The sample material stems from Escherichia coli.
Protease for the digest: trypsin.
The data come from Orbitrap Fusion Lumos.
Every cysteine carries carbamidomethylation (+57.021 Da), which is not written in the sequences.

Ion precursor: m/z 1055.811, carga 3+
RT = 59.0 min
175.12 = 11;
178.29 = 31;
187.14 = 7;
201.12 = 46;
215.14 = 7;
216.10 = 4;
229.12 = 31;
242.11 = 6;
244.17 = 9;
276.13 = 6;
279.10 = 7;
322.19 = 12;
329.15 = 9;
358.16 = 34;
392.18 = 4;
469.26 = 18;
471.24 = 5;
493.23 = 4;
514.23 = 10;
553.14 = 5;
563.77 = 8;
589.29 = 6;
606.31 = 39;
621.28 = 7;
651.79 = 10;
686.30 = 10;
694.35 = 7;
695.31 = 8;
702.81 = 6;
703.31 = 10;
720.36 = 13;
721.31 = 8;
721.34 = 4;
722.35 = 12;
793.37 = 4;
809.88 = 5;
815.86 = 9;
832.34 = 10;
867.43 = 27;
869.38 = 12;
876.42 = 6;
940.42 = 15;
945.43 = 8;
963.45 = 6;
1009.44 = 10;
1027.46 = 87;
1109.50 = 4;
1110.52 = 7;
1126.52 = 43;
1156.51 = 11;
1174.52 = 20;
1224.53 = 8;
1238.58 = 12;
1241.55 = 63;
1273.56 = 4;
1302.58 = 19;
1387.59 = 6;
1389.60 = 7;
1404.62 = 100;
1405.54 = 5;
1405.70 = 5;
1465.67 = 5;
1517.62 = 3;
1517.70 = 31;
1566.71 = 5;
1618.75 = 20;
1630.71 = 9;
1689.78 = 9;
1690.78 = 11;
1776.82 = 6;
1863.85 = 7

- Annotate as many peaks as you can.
  1404.62,y10
1027.46,b10
1241.55,y9
201.12,a2
1126.52,y8
606.31,y4
358.16,b3
1517.70,y11
229.12,b2
867.43,y6
1174.52,b11
1618.75,y12
1302.58,b12
469.26,y3
940.42,b9
720.36,y5
1238.58,b12-CH4SO
722.35,b7
869.38,b8
322.19,y2
1156.51,b11-H2O
175.12,y1
1690.78,y13 isotope
686.30,b13-H2O(2+)
1009.44,b10-H2O
514.23,b10(2+)
651.79,b12(2+)
703.31,y10(2+) isotope
1630.71,b16-H2O
815.86,b16-H2O(2+)
1689.78,y13
563.77,y8(2+)
1224.53,y9-NH3
695.31,b13(2+)
1110.52,b11-CH4SO
1389.60,b13
187.14,internal TI-CO
279.10,internal YD
694.35,a7
621.28,y9(2+)
215.14,internal TI
1863.85,y15
1387.59,y10-NH3
963.45,b10-CH4SO
589.29,y4-NH3
876.42,b9-CH4SO
702.81,y10(2+)
276.13,internal FQ
1776.82,y14
471.24,b4
809.88,y12(2+)
216.10,internal QS
1109.50,y8-NH3
493.23,internal TIYD
392.18,internal IYD

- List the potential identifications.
  DLELGGHM(+15.99)ASFQSSATIYDVCFNHFFR
Probability: 99%

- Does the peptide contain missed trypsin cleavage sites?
  No, none.

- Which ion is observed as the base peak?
  At m/z 1404.62 the ion is y10, which denotes the last 10 residues (YDVCFNHFFR), charge 1+.

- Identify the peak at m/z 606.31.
  Peak at m/z 606.31, assigned y4: the last 4 residues (HFFR), charge 1+.